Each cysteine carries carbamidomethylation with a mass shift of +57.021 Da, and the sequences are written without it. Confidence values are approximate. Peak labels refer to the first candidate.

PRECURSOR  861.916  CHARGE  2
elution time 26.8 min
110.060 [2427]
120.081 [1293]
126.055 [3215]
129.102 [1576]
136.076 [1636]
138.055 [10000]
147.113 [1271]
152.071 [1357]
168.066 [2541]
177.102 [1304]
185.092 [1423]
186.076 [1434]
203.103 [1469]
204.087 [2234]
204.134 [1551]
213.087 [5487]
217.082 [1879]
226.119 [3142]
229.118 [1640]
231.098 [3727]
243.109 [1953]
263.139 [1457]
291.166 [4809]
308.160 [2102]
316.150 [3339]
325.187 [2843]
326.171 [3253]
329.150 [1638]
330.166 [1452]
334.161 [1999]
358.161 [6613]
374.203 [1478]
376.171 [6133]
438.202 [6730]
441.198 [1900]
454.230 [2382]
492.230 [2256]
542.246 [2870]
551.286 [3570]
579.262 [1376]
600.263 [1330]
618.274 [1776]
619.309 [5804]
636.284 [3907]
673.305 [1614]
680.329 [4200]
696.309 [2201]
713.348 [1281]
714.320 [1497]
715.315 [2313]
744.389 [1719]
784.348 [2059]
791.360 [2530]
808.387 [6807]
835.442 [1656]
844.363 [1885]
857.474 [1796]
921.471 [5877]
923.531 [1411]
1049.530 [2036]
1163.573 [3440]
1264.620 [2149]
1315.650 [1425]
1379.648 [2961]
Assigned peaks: 808.387 is y_7, 438.202 is y_4, 921.471 is y_8, 213.087 is b_2-H2O, 291.166 is y_3, 680.329 is y_6, 231.098 is b_2, 551.286 is y_5, 1163.573 is y_10, 326.171 is b_3-H2O, 1379.648 is y_12, 542.246 is b_5-H2O, 791.360 is y_7-NH3, 1264.620 is y_11, 784.348 is b_7-H2O, 1049.530 is y_9, 441.198 is b_4-H2O, 857.474 is y_8-CH4SO, 744.389 is y_7-CH4SO, 129.102 is y_1-H2O, 204.134 is y_2, 374.203 is y_4-CH4SO, 203.103 is a_2, 330.166 is internal TID, 1315.650 is y_12-CH4SO, 147.113 is y_1
Candidate sequences:
1. ETIDTNQIQEIM[+15.9949]SGK, 99%
Mods: oxidation on M12
Formula: C70H119N19O29S
Calculated mass: 1721.8142 Da
Protein: ATP-dependent zinc metalloprotease FtsH (ftsH, A0AAN5T7W4)
Protein's organism: Legionella pneumophila
Precursor neutral mass: 1721.817 Da
Cleavage: one end was not made by the enzyme
Order not fixed by the main ion series: E1-T2

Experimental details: Taxon: Legionella pneumophila. The proteins were cleaved with trypsin. The instrument in this experiment was Q Exactive; ions were fragmented by HCD.